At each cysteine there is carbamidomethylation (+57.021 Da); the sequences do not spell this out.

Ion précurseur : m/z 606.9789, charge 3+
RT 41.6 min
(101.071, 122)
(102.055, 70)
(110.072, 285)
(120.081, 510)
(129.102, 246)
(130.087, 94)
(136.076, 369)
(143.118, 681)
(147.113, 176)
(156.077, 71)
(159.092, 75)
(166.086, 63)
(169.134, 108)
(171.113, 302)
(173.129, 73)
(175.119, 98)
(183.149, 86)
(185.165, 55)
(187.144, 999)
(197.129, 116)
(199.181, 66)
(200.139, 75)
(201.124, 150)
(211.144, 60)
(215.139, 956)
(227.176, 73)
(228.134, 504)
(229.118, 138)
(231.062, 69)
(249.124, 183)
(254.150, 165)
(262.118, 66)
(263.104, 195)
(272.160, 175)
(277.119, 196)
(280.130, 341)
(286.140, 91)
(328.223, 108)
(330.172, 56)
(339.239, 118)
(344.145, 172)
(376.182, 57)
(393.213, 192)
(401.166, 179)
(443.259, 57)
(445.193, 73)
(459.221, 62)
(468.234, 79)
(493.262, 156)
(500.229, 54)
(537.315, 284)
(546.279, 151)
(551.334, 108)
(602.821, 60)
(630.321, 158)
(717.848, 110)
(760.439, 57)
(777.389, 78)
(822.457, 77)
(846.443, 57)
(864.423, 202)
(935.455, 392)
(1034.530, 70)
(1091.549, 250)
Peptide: GLTIDDLGVASFHGTSTK (confidence 99%)
Mods: none | Chemical formula: C79H127N21O28 | Monoisotopic mass: 1817.9159 Da | Precursor mass error: -0.6 ppm | Explained intensity: 47% | Backbone bonds with an ion: 12 of 17 | Protein match: Fatty acid synthase subunit alpha (FAS2, P19097) | Position in protein: 1530-1547 | Organism: Saccharomyces cerevisiae | Peptide ends: one end was not made by the enzyme | Residues the ladder does not order: G1-L2, G14-T17
Peaks accounted for: y1 (147.113); y5 (493.262); y6 (630.321); y7 (777.389); y8 (864.423); y9 (935.455); y9++ (468.234); y10 (1034.530); y11 (1091.549); y11++ (546.279); y12++ (602.821); y14++ (717.848); b2 (171.113); b3 (272.160); y1-H2O (129.102); y1-NH3 (130.087); b3-H2O (254.150); a2 (143.118); internal GVA (228.134); internal DLG (286.140); internal LTI (328.223); internal IDD (344.145); internal DDLG (401.166); internal TIDD (445.193); immonium H (110.072); immonium F (120.081)

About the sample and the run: The sample was prepared from Saccharomyces cerevisiae. Sample conditions: material: affinity-purified protein complexes from cell lysate; medium: YPD rich medium; time: grown to OD600 1.0; extract: anti-FLAG or IgG bead affinity purification, on-bead trypsin digest. Proteins were digested with trypsin. Fragmentation: HCD; instrument: Q Exactive HF.